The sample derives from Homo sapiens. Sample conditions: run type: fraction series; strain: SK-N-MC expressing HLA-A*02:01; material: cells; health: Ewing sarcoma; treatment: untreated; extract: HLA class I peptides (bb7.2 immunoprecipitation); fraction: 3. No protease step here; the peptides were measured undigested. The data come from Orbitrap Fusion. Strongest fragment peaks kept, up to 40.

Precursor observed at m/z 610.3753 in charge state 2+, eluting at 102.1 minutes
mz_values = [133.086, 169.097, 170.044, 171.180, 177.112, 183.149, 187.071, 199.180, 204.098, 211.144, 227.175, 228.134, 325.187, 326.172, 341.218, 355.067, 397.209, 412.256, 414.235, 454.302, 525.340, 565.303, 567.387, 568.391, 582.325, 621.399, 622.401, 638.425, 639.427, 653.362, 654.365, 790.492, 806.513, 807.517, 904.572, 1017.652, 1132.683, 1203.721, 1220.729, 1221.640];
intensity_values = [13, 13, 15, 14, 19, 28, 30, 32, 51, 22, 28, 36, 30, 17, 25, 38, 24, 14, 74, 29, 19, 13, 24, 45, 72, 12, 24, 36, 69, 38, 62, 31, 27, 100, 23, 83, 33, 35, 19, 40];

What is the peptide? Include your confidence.
LLLNLAPAPLNA
Conf.: 99%

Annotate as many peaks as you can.
m/z 414.24: y4
m/z 582.33: y6
m/z 204.10: y2
m/z 653.36: y7
m/z 638.43: b6
m/z 199.18: a2
m/z 325.19: int. PLN
m/z 187.07: y2-NH3
m/z 454.30: b4
m/z 227.18: b2
m/z 806.51: b8
m/z 341.22: int. LLN
m/z 567.39: b5
m/z 397.21: y4-NH3
m/z 412.26: int. LNLA
m/z 565.30: y6-NH3
m/z 621.40: b6-NH3

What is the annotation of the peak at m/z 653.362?
Identity of m/z 653.362: y7 - the last 7 residues (APAPLNA), charge 1+.

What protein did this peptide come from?
Tissue factor pathway inhibitor (TFPI, P10646), residues 17 to 28.